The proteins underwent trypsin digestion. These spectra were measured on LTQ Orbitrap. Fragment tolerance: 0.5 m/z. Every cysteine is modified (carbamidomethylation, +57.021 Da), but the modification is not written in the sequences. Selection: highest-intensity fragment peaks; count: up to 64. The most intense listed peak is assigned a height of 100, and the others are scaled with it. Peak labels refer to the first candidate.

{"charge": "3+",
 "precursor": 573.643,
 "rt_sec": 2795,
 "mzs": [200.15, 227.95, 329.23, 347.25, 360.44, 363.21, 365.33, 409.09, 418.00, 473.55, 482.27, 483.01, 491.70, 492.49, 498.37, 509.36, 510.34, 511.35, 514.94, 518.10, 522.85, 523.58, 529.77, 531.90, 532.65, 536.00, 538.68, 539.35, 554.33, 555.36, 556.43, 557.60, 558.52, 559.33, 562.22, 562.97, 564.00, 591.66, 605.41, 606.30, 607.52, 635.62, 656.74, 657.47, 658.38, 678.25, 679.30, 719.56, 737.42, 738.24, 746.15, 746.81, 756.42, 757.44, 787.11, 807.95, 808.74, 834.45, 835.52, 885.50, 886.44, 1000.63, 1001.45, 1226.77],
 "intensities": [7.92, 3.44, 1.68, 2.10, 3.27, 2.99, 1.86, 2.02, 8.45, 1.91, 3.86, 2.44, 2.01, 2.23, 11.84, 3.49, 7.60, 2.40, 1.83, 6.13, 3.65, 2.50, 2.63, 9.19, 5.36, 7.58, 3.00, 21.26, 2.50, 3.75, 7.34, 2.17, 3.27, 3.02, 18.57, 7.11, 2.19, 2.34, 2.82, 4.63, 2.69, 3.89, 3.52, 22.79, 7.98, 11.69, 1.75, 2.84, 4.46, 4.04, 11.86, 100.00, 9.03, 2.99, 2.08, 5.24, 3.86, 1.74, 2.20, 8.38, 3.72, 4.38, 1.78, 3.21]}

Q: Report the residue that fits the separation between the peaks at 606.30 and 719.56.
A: A gap of 113.26 fits leucine or isoleucine (L/I), residue mass 113.08.

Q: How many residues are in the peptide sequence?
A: The peptide has 14 residues.

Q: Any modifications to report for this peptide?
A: Modifications to report: none.

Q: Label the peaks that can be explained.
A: 200.15 = a2 | 347.25 = b3-18 | 363.21 = y3 | 365.33 = b3 | 418.00 = b7^2 | 498.37 = y12^3 | 510.34 = y4 | 511.35 = y4 iso1 | 531.90 = b9^2 | 606.30 = b5 | 657.47 = y5 | 658.38 = y5 iso1 | 678.25 = y11^2 | 719.56 = b6 | 746.81 = y12^2 | 756.42 = y6 | 757.44 = y6 iso1 | 787.11 = b13^2 | 834.45 = b7 | 885.50 = y7 | 886.44 = y7 iso1 | 1000.63 = y8 | 1001.45 = y8 iso1 | 1226.77 = y10

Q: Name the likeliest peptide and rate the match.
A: NIHKLLDEVFFSEK, almost certain, 99%

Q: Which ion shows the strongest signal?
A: For m/z 746.81, the assignment is y12^2: the last 12 residues (HKLLDEVFFSEK), charge 2+.

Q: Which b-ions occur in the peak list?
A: b3, b5, b6, b7, b9 and b13.

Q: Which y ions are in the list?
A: y3, y4, y5, y6, y7, y8, y10, y11 and y12.

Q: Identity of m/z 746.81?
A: m/z 746.81 is due to y12^2, that is, the last 12 residues (HKLLDEVFFSEK), charge 2+.